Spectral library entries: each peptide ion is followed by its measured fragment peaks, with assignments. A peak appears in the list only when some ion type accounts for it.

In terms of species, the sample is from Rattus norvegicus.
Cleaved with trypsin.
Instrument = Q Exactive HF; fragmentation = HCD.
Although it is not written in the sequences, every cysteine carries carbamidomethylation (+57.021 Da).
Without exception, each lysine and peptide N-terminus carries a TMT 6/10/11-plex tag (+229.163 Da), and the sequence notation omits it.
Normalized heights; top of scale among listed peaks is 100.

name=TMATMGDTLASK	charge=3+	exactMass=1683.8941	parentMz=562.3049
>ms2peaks
104.053   11 M immonium
230.170   100 intact tag
376.276   73 y1
463.310   36 y2
534.346   51 y3
616.339   6 b4-H2O
634.352   26 b4
647.430   26 y4
765.391   9 b5
822.408   7 b6
937.435   16 b7
1020.466   8 b8-H2O
1038.493   6 b8
$$$$
Estimated confidence: 0.99

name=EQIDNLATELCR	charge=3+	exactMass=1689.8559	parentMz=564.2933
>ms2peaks
101.071   10 Q immonium
102.056   7 E immonium
175.119   15 y1
230.170   100 intact tag
318.122   9 y2-NH3
335.151   8 y2
359.211   9 b1
448.234   25 y3
487.274   46 b2
577.277   17 y4
678.325   54 y5
715.384   33 b4
731.352   12 y6-H2O
749.361   47 y6
829.427   66 b5
$$$$
Estimated confidence: 0.99

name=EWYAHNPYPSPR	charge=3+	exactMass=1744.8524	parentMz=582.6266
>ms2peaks
110.072   81 H immonium
112.087   21 R-NH3 immonium
136.075   9 Y immonium
158.092   27 y1-NH3
175.120   100 y1
230.171   64 intact tag
255.146   8 y2-NH3
456.259   33 y4
458.731   9 b5^2
515.749   9 b6^2
708.357   17 b3
716.372   40 y6
779.395   52 b4
830.420   11 y7
$$$$
Estimated confidence: 0.99